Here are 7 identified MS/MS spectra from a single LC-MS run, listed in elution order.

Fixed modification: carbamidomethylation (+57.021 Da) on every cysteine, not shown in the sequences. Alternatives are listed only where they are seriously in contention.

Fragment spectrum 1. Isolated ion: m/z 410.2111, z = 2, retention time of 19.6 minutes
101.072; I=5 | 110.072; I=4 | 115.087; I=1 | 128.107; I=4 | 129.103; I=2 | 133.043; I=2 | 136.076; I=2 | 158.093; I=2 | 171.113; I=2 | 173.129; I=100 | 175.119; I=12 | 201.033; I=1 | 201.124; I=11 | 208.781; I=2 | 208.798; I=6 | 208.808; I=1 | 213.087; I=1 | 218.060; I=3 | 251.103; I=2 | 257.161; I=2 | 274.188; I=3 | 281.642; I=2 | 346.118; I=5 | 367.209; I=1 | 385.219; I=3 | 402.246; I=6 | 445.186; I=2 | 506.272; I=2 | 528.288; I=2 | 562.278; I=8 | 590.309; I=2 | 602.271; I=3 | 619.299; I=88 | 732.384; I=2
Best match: SLGCQVR
Posterior probability: 0.99
Mods: only the fixed ones; Precursor neutral mass: 818.408 Da
Fragment ions: 175.119: y1, 274.188: y2, 402.246: y3, 562.278: y4, 281.642: y4^2, 619.299: y5, 732.384: y6, 201.124: b2, 158.093: y1-NH3, 257.161: y2-NH3, 385.219: y3-NH3, 602.271: y5-NH3, 173.129: a2, 171.113: int(LG), 218.060: int(GC), 346.118: int(GCQ), 445.186: int(GCQV), 101.072: immonium Q, 133.043: immonium C(cam)

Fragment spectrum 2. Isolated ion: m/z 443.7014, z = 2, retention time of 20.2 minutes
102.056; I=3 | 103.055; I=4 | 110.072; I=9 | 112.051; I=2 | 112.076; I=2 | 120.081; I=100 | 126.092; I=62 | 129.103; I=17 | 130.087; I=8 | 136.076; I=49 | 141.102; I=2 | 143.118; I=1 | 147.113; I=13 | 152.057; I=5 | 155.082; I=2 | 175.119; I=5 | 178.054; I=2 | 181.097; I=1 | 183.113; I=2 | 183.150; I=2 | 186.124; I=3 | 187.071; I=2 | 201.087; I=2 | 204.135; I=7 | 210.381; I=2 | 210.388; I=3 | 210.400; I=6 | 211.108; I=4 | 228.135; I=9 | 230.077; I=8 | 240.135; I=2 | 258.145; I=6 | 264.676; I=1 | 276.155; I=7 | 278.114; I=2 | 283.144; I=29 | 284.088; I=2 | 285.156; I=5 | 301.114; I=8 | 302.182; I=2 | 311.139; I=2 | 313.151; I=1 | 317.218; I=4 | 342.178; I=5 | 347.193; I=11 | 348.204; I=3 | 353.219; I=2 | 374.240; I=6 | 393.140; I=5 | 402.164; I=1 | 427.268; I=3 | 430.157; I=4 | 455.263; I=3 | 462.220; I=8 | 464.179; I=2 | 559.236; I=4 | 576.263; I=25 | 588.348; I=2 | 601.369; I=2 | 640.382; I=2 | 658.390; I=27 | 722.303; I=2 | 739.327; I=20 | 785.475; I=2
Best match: FYNDAEK
Posterior probability: 0.99
Mods: none; From protein: Calreticulin (BOX15_Mlig004264g3, A0A267FN87); Precursor neutral mass: 885.388 Da
Fragment ions: 147.113: y1, 276.155: y2, 347.193: y3, 462.220: y4, 576.263: y5, 739.327: y6, 311.139: b2, 129.103: y1-H2O, 130.087: y1-NH3, 258.145: y2-H2O, 559.236: y5-NH3, 722.303: y6-NH3, 283.144: a2, 187.071: int(DA), 201.087: int(AE), 230.077: int(ND), 278.114: int(YN), 301.114: int(NDA), 393.140: int(YND), 430.157: int(NDAE), 464.179: int(YNDA), 102.056: immonium E, 120.081: immonium F, 136.076: immonium Y

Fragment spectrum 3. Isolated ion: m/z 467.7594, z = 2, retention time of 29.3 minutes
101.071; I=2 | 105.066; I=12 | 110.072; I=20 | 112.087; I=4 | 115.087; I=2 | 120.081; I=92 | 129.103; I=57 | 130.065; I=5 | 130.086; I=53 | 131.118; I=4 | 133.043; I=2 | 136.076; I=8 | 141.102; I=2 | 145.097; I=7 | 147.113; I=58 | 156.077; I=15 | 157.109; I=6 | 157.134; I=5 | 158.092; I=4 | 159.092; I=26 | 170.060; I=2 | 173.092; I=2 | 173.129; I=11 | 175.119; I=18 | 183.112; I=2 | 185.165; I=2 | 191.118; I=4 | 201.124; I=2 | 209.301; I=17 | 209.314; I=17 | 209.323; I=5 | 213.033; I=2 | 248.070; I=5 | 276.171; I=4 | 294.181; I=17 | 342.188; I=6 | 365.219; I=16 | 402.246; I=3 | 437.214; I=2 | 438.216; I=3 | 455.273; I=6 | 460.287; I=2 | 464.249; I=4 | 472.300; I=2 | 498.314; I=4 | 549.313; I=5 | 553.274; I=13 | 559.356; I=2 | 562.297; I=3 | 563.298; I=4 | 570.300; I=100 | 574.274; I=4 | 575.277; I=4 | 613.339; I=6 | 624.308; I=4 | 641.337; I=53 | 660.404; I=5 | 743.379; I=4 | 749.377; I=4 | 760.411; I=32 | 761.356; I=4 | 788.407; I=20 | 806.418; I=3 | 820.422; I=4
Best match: RNALDAFK
Posterior probability: 0.95
Mods: none; Precursor neutral mass: 933.504 Da
Fragment ions: 147.113: y1, 294.181: y2, 365.219: y3, 342.188: b3, 455.273: b4, 570.300: b5, 641.337: b6, 788.407: b7, 129.103: y1-H2O, 130.086: y1-NH3, 276.171: y2-H2O, 553.274: b5-NH3, 624.308: b6-NH3, 613.339: a6, 760.411: a7, 112.087: immonium R-NH3, 120.081: immonium F

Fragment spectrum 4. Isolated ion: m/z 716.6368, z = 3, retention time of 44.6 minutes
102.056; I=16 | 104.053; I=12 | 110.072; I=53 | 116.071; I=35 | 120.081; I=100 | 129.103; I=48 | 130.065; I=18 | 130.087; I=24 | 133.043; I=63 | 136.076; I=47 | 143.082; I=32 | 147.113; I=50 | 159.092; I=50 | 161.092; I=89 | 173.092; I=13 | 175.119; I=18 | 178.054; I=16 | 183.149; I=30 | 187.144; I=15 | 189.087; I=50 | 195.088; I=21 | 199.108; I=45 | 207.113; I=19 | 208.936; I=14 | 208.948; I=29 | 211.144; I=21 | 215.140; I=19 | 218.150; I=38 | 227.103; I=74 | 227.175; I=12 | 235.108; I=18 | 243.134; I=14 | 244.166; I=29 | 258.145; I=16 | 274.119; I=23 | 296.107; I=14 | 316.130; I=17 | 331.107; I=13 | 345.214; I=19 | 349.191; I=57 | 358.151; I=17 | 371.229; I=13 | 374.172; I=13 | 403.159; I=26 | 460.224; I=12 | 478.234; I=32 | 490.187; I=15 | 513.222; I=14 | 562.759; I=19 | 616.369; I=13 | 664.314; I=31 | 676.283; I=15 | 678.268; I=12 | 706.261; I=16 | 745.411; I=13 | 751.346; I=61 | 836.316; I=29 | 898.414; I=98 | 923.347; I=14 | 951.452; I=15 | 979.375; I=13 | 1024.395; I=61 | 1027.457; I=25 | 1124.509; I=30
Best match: TSCYGHFGNPEFSWEMAK
Posterior probability: 0.99
Mods: only the fixed ones; Precursor neutral mass: 2146.889 Da
Fragment ions: 147.113: y1, 218.150: y2, 349.191: y3, 478.234: y4, 664.314: y5, 751.346: y6, 898.414: y7, 1027.457: y8, 1124.509: y9, 562.759: y9^2, 189.087: b2, 706.261: b6, 1024.395: b9, 129.103: y1-H2O, 130.087: y1-NH3, 460.224: y4-H2O, 331.107: b3-H2O, 161.092: a2, 678.268: a6, 195.088: int(GH), 199.108: int(PE-CO), 207.113: int(FS-CO), 227.103: int(PE), 235.108: int(FS), 274.119: int(SW), 316.130: int(WE), 358.151: int(YGH), 374.172: int(PEF), 403.159: int(SWE), 102.056: immonium E, 104.053: immonium M, 110.072: immonium H, 120.081: immonium F, 133.043: immonium C(cam), 136.076: immonium Y, 159.092: immonium W

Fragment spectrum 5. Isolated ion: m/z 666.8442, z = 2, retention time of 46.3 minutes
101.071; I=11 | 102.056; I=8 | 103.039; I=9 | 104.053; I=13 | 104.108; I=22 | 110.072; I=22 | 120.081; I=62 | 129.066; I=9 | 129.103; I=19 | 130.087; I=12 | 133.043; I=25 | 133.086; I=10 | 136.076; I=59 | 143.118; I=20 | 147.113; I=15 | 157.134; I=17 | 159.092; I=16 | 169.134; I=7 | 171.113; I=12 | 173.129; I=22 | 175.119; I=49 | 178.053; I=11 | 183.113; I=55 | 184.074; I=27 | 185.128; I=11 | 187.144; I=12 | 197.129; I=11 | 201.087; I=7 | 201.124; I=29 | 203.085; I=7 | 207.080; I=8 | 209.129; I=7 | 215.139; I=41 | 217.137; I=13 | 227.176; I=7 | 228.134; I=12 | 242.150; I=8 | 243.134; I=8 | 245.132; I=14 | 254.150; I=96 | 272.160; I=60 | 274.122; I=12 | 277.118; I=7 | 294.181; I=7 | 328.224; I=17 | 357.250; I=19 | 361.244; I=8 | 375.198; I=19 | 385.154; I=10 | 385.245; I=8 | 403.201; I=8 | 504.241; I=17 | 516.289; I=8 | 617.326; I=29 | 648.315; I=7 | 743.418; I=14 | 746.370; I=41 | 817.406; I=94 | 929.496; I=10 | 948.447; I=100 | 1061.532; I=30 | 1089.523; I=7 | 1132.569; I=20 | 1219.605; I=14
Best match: LSALMAEIEAER
Posterior probability: 0.99
Mods: none; Precursor neutral mass: 1331.674 Da
Fragment ions: 175.119: y1, 375.198: y3, 504.241: y4, 617.326: y5, 746.370: y6, 817.406: y7, 948.447: y8, 1061.532: y9, 1132.569: y10, 1219.605: y11, 201.124: b2, 272.160: b3, 385.245: b4, 516.289: b5, 183.113: b2-H2O, 254.150: b3-H2O, 173.129: a2, 357.250: a4, 157.134: int(AL-CO), 185.128: int(AL), 201.087: int(AE), 203.085: int(MA), 215.139: int(EI-CO), 217.137: int(LM-CO), 243.134: int(EI), 245.132: int(LM), 403.201: int(SALM), 102.056: immonium E, 104.053: immonium M

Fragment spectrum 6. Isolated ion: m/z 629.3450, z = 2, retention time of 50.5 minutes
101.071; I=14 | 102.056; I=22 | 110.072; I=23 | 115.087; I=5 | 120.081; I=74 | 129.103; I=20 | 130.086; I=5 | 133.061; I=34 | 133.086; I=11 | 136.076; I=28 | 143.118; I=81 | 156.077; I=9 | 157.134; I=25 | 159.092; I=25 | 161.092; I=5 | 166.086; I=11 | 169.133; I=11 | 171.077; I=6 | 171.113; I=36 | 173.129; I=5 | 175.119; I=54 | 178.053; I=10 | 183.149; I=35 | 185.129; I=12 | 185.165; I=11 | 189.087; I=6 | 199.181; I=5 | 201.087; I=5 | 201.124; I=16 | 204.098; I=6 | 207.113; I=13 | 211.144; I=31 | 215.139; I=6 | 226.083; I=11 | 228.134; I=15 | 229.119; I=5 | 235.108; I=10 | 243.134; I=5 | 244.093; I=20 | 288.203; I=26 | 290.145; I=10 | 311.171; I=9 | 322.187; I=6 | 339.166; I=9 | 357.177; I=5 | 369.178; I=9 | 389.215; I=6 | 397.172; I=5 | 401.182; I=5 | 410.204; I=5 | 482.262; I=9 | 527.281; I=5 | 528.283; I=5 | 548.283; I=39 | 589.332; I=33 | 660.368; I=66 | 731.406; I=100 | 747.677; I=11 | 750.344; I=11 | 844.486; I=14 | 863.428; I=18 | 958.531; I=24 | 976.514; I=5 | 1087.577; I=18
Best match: GIENLAASLVDR
Posterior probability: 0.99
Mods: none; Precursor neutral mass: 1256.675 Da
Fragment ions: 175.119: y1, 290.145: y2, 389.215: y3, 589.332: y5, 660.368: y6, 731.406: y7, 844.486: y8, 958.531: y9, 1087.577: y10, 171.113: b2, 527.281: b5, 397.172: b4-NH3, 143.118: a2, 339.166: int(IEN-H2O), 357.177: int(IEN), 102.056: immonium E

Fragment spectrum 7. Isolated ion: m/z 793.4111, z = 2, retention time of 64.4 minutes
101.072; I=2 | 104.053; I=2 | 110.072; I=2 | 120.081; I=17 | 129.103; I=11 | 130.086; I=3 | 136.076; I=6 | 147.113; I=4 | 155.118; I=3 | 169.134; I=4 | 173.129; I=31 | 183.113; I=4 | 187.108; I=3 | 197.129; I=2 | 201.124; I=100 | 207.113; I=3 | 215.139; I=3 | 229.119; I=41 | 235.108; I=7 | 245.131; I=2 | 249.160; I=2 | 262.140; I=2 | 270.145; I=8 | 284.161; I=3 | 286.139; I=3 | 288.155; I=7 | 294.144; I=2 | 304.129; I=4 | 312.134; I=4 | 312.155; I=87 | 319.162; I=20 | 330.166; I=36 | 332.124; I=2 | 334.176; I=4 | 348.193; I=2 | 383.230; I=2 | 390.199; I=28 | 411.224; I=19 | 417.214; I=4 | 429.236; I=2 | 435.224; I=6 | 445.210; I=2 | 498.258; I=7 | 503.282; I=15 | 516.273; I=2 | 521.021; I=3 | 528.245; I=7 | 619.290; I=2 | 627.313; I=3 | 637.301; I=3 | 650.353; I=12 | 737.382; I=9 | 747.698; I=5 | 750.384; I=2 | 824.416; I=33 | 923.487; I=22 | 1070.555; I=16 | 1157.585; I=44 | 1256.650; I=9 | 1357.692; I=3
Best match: DITVSFVSSFLAGDK
Posterior probability: 0.99
Mods: none; Precursor neutral mass: 1584.808 Da
Fragment ions: 147.113: y1, 262.140: y2, 319.162: y3, 390.199: y4, 503.282: y5, 650.353: y6, 737.382: y7, 824.416: y8, 923.487: y9, 1070.555: y10, 1157.585: y11, 1256.650: y12, 1357.692: y13, 229.119: b2, 330.166: b3, 429.236: b4, 129.103: y1-H2O, 130.086: y1-NH3, 312.155: b3-H2O, 411.224: b4-H2O, 498.258: b5-H2O, 201.124: a2, 187.108: int(VS), 197.129: int(IT-H2O), 207.113: int(SF-CO), 215.139: int(IT), 235.108: int(SF), 270.145: int(TVS-H2O), 288.155: int(TVS), 334.176: int(VSF), 348.193: int(SFL), 435.224: int(TVSF), 120.081: immonium F

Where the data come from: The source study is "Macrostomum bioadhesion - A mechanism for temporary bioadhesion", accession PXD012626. The specimen is from Macrostomum lignano. Recorded for this sample: strain: DV1; material: tail tissue; extract: deglycosylated. Proteins were cut into peptides with trypsin. Note that the data were acquired on Q Exactive with HCD fragmentation.